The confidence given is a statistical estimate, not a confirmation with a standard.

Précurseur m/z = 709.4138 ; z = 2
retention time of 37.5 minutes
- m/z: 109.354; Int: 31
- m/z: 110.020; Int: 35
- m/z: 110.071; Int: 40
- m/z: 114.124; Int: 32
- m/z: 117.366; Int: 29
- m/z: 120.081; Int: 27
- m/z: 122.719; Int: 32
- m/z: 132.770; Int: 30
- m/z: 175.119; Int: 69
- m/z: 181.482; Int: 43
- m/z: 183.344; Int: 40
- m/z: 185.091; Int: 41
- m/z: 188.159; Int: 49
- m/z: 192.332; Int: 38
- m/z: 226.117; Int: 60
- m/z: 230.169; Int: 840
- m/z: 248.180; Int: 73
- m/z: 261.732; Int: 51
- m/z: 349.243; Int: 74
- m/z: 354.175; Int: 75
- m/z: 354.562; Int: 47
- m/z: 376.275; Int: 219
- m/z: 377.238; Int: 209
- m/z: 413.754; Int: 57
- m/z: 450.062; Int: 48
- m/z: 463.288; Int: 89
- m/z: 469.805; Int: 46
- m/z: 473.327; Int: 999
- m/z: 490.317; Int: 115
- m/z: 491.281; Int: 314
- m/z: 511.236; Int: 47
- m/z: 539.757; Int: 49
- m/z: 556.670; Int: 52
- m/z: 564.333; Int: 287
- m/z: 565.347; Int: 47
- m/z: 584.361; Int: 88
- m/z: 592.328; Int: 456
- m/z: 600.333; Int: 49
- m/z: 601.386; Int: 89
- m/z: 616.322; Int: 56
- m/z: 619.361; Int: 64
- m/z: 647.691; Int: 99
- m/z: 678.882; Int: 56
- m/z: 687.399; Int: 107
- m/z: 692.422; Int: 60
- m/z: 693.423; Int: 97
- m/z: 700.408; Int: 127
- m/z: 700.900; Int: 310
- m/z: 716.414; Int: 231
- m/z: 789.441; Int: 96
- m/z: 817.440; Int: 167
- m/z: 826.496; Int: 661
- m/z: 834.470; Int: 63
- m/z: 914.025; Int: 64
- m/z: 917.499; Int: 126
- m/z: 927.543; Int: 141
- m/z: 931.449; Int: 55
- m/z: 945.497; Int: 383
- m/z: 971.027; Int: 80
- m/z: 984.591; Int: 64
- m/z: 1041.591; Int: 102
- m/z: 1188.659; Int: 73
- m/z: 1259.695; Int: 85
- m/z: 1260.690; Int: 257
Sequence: [TMT6plex]-FNTPQQPK[TMT6plex]
Probability correct: 99%
Modified residues: a TMT 6/10/11-plex tag on the N-terminus and a TMT 6/10/11-plex tag on K8 | Chemical formula: C59[13C]8H106N14[15N]2O17 | Share of listed intensity explained: 69% | Bonds covered: 6 of 7 | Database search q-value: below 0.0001
What each peak is: y1 at 376.275; y2 at 473.327; y3 at 601.386; y5 at 826.496; y5^2+ at 413.754; y6 at 927.543; y7 at 1041.591; b1 at 377.238; b2 at 491.281; b3 at 592.328; b5 at 817.440; b6 at 945.497; y3-NH3 at 584.361; a1 at 349.243; a2 at 463.288; a3 at 564.333; a5 at 789.441; a6 at 917.499; precursor-H2O^2+ at 700.408; precursor-NH3^2+ at 700.900; int. PQ at 226.117; int. PQQ at 354.175; imm(F) at 120.081; cleaved tag at 230.169

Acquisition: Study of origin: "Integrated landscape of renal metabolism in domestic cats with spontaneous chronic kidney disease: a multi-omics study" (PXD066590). The sample under study is from Felis catus. The sample: material: kidney cortex. Protease for the digest: trypsin. The mass spectrometer was Orbitrap Fusion Lumos.